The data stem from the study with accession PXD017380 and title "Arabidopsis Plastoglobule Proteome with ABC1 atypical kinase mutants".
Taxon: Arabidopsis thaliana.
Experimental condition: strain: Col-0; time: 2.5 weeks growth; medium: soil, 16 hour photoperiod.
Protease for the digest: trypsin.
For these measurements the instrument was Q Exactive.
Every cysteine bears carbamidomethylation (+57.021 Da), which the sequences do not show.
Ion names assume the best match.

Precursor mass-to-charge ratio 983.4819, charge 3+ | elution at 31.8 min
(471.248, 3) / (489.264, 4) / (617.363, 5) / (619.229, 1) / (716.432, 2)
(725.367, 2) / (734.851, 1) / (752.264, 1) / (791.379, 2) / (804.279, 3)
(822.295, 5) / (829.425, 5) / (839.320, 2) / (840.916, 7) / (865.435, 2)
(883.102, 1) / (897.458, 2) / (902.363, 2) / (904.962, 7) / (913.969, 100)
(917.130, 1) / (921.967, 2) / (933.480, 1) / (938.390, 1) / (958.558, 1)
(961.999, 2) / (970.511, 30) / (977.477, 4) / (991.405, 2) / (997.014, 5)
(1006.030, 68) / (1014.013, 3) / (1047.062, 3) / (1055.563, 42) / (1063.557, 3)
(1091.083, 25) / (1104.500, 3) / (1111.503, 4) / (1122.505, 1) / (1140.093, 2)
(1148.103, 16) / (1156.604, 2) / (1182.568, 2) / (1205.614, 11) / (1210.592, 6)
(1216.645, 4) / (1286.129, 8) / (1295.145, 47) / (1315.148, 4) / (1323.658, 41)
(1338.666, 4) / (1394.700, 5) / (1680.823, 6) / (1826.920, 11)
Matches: unidentified
Observed mass: 2947.424 Da